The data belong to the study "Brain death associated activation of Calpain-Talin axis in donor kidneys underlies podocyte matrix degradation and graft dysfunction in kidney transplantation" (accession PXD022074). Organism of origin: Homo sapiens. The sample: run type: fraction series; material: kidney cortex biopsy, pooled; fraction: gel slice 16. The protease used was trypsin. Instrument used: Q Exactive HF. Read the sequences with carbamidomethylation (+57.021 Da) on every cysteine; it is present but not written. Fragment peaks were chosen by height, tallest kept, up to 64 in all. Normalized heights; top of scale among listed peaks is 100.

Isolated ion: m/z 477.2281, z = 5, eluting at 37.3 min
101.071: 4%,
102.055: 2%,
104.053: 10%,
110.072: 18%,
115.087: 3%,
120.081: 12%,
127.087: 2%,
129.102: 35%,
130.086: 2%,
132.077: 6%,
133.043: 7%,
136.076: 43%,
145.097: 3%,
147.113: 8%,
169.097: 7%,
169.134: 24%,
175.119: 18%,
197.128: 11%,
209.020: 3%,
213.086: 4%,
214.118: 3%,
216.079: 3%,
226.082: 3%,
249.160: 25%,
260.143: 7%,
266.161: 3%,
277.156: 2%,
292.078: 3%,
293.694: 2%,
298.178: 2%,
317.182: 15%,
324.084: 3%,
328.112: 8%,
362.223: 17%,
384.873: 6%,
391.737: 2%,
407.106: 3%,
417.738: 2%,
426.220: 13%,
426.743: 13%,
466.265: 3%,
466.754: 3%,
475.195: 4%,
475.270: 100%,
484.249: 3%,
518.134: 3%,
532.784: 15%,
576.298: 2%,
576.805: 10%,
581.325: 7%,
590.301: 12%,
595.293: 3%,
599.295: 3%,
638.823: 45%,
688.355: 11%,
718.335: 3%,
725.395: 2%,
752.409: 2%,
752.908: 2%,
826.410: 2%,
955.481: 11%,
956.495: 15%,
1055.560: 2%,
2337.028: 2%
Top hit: VNQDMCMKVPDDPEHLAARR - 0.99
Calculated monoisotopic mass: 2381.1039 Da
Precursor mass error: +0.1 ppm
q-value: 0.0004
Protein: Lambda-crystallin homolog (CRYL1, Q9Y2S2)
Protein positions: 280-299
Taxon: Homo sapiens
Assigned peaks:
101.071: 4% "Q immonium",
102.055: 2% "E immonium",
104.053: 10% "M immonium",
110.072: 18% "H immonium",
115.087: 3% "n/a",
120.081: 12% "n/a",
127.087: 2% "n/a",
129.102: 35% "n/a",
130.086: 2% "n/a",
132.077: 6% "n/a",
133.043: 7% "C(cam) immonium",
136.076: 43% "n/a",
145.097: 3% "n/a",
147.113: 8% "n/a",
169.097: 7% "n/a",
169.134: 24% "int(VP-CO)",
175.119: 18% "y1",
197.128: 11% "int(VP)",
209.020: 3% "n/a",
213.086: 4% "int(PD)",
214.118: 3% "b2",
216.079: 3% "n/a",
226.082: 3% "n/a",
249.160: 25% "n/a",
260.143: 7% "int(MK)",
266.161: 3% "n/a",
277.156: 2% "n/a",
292.078: 3% "int(MC)",
293.694: 2% "y5++",
298.178: 2% "n/a",
317.182: 15% "y8+++",
324.084: 3% "n/a",
328.112: 8% "int(PDD)",
362.223: 17% "y6++",
384.873: 6% "n/a",
391.737: 2% "n/a",
407.106: 3% "int(DMC)",
417.738: 2% "y7-H2O++",
426.220: 13% "y11+++",
426.743: 13% "y7++",
466.265: 3% "y8-H2O++",
466.754: 3% "y8-NH3++",
475.195: 4% "n/a",
475.270: 100% "y8++",
484.249: 3% "n/a",
518.134: 3% "n/a",
532.784: 15% "y9++",
576.298: 2% "n/a",
576.805: 10% "n/a",
581.325: 7% "n/a",
590.301: 12% "y10++",
595.293: 3% "n/a",
599.295: 3% "n/a",
638.823: 45% "y11++",
688.355: 11% "y12++",
718.335: 3% "n/a",
725.395: 2% "n/a",
752.409: 2% "y13++",
752.908: 2% "y13++ iso1",
826.410: 2% "n/a",
955.481: 11% "n/a",
956.495: 15% "n/a",
1055.560: 2% "n/a",
2337.028: 2% "n/a"